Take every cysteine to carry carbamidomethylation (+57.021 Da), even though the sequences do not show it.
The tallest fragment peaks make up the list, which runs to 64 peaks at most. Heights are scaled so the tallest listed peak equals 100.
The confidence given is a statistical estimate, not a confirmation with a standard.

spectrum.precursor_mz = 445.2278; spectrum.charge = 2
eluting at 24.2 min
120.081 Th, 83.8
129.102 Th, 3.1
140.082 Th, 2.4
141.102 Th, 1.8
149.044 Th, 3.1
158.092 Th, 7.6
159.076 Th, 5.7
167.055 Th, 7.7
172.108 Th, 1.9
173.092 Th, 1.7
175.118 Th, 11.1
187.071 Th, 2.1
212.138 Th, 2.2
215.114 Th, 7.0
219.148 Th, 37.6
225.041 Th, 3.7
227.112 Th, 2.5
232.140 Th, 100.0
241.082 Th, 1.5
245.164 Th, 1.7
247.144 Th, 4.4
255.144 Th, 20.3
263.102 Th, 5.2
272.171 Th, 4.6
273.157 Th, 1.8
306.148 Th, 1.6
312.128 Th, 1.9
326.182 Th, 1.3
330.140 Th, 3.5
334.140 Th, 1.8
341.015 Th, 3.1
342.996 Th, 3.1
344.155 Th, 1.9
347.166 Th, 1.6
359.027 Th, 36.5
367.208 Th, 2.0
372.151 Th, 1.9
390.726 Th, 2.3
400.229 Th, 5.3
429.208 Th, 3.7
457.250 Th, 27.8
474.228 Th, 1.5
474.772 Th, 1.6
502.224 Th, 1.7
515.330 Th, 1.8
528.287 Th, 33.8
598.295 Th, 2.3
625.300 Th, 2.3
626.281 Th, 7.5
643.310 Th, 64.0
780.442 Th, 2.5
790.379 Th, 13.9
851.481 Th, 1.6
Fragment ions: {"175.118": "y1", "232.140": "y2", "643.310": "y6", "790.379": "y7", "247.144": "b2", "158.092": "y1-NH3", "215.114": "y2-NH3", "625.300": "y6-H2O", "626.281": "y6-NH3", "326.182": "b3-H2O", "219.148": "a2", "159.076": "internal EG-CO", "187.071": "internal EG", "372.151": "internal QEGG", "502.224": "internal FPQE", "120.081": "imm F"}
Possible sequences:
  VFPQEGGR | 70%
  VFGTYFR | 15%
Observed mass: 888.441 Da

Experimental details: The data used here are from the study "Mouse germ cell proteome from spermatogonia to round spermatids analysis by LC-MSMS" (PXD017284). The sample was prepared from Mus musculus. Sample details: material: male germ cells; fraction: fraction 2. enzyme=trypsin. Peptides were fragmented with HCD and the spectra were recorded on Q Exactive HF.